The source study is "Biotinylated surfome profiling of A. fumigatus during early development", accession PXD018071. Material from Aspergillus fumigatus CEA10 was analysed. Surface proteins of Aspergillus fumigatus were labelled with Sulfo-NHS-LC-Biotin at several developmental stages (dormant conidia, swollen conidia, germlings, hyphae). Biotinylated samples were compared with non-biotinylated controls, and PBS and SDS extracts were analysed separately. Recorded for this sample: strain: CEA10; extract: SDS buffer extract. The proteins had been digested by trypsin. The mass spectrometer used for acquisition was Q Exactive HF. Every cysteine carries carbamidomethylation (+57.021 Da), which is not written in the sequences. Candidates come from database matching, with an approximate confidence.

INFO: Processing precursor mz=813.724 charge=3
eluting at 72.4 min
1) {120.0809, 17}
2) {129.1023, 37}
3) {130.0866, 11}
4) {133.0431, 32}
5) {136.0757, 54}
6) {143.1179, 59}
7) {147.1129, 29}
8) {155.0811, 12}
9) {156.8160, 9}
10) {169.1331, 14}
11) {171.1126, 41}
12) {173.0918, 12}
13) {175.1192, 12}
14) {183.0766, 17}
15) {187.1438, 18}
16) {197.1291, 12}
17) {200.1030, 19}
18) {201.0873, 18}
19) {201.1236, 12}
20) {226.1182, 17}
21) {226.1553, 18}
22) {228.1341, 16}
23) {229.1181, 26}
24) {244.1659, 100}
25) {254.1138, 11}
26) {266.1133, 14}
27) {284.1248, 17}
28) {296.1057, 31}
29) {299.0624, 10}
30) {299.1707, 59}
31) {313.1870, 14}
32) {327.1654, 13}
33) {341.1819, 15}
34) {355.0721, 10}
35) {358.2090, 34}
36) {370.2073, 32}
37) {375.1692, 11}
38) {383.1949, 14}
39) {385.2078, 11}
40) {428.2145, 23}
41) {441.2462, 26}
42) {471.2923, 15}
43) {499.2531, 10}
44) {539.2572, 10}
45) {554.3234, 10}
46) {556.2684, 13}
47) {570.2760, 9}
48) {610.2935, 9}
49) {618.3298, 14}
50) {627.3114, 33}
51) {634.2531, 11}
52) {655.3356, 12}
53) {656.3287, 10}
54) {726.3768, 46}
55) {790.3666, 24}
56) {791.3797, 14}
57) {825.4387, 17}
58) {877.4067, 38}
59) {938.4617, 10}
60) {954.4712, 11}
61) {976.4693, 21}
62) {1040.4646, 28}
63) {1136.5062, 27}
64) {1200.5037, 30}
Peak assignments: 244.1659 (y_2), 299.1707 (b_3), 143.1179 (a_2), 136.0757 (immonium Y), 726.3768 (b_8), 171.1126 (b_2), 877.4067 (y_8), 129.1023 (y_1-H2O), 358.2090 (y_3), 627.3114 (b_7), 370.2073 (b_4), 133.0431 (immonium C(cam)), 1200.5037 (y_10), 147.1129 (y_1), 1040.4646 (y_9), 1136.5062 (y_10-CH4SO), 441.2462 (b_5), 229.1181 (internal-VE), 790.3666 (y_7), 976.4693 (y_9-CH4SO), 200.1030 (internal-QA), 201.0873 (internal-AE), 226.1553 (y_2-H2O), 183.0766 (internal-AE-H2O), 825.4387 (b_9), 228.1341 (internal-VQ), 341.1819 (y_3-NH3), 471.2923 (y_4), 618.3298 (y_5), 173.0918 (internal-AT), 155.0811 (internal-AT-H2O), 201.1236 (internal-VE-CO), 130.0866 (y_1-NH3), 375.1692 (internal-TIC), 385.2078 (internal-EGVV)
Possible identities:
#1 AVQAAEGVVEATICYSGDM[Oxidation]LNPK	very high
Chemical formula: C103H167N27O37S2
Cleavages seen: 16 of 22
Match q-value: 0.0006
Protein match: Pyruvate carboxylase (KXV57_001557, A0A8H4IDC9)
Position in protein: 708-730
Species: Aspergillus fumigatus
Neutral mass: 2438.150 Da
Order not fixed by the main ion series: A1-V2, E6-G7, E10-I13, G17-D18